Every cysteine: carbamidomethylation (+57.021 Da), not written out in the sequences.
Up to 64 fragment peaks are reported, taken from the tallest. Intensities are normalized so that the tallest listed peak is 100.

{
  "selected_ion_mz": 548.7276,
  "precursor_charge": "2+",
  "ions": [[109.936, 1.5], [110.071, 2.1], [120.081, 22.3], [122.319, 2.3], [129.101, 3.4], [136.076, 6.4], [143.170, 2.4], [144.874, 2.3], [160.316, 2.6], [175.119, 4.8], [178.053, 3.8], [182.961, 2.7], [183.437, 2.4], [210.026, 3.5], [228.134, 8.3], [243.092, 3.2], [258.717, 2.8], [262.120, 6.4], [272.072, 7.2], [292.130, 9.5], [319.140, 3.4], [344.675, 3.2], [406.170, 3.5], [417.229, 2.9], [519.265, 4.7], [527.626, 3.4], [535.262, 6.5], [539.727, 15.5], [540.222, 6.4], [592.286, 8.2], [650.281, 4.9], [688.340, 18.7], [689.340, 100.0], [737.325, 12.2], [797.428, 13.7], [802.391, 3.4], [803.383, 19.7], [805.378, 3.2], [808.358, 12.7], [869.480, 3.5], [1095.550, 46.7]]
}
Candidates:
#1 QCASDSSWR (very high, 99%)
Monoisotopic mass: 1095.4404 Da | Precursor error: +0.3 ppm | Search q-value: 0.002 | From protein: Serine/threonine-protein phosphatase PP2A 65 kDa regulatory subunit (Pp2A-29B, P36179) | Species: Drosophila melanogaster | Neutral mass: 1095.441 Da | Stretches of unproven order: Q1-C2, S6-W8
Peaks accounted for: {"175.119": "y1", "272.072": "b2-17", "535.262": "y4", "539.727": "prec-18^2", "540.222": "prec-17^2", "650.281": "y5", "737.325": "y6", "808.358": "y7"}

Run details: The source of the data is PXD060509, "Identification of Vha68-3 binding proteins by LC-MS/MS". The biological material was derived from Drosophila melanogaster. Experimental condition: strain: S2 cell line; material: cells; extract: anti-HA immunoprecipitate, in-gel digest. Digest: trypsin. Acquisition instrument: Orbitrap Fusion Lumos. Fragments with a clear isotope pattern were recalculated as singly charged ions.